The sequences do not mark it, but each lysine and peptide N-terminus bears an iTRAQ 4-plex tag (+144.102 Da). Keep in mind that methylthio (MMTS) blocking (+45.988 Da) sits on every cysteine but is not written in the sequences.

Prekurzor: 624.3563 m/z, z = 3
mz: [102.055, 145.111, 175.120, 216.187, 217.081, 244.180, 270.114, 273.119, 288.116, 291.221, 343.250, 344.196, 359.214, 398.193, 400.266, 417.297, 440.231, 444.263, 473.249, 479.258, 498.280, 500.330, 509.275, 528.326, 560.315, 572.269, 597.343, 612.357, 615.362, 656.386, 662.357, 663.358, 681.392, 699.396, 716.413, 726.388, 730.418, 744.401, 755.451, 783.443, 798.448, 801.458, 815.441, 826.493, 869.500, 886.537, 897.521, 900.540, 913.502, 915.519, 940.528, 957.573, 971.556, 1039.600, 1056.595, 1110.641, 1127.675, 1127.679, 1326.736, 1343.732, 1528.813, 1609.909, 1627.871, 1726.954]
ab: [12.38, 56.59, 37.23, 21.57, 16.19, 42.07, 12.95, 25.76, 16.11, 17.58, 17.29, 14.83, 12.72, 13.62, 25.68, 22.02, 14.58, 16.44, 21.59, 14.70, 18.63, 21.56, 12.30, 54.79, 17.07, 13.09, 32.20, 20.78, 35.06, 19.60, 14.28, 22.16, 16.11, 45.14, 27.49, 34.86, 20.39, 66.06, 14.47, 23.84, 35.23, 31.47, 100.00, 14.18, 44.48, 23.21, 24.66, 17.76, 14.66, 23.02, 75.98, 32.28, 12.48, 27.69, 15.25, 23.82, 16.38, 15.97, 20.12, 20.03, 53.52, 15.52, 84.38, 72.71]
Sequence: VVGQSEAVAAVSNAIRR (99%)
Mods: only the fixed ones; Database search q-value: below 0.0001; Protein: Chaperone protein ClpB (clpB, A0A2W1KKW6); Species: Acidithiobacillus ferrooxidans; Measured neutral mass: 1870.047 Da
Marked peaks: 102.055 = E immonium; 145.111 = cleaved tag; 175.120 = y1; 216.187 = a1; 244.180 = b1; 273.119 = internal-GQS; 343.250 = b2; 400.266 = b3; 500.330 = a4; 528.326 = b4; 597.343 = b5-H2O; 612.357 = y5-NH3; 615.362 = b5; 663.358 = y13-H2O++; 699.396 = y6-NH3; 716.413 = y6; 726.388 = b6-H2O; 744.401 = b6; 798.448 = y7-NH3; 815.441 = b7; 869.500 = y8-NH3; 886.537 = y8; 940.528 = y9-NH3; 957.573 = y9; 1039.600 = y10-NH3; 1056.595 = b10; 1110.641 = y11-NH3; 1127.675 = y11; 1326.736 = y13-NH3; 1343.732 = y13; 1528.813 = y15; 1609.909 = y16-H2O; 1627.871 = y16

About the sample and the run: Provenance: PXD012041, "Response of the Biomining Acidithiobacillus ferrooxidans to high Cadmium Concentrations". The biological source of the sample is Acidithiobacillus ferrooxidans ATCC 53993. Sample conditions: strain: ATCC 53993; material: cells; itraq mix: control (114), adapted to 100 mM CdSO4 (115), 60 min shock in 75 mM CdSO4 (116). The proteins had been digested by trypsin. Spectra were acquired on TripleTOF 5600.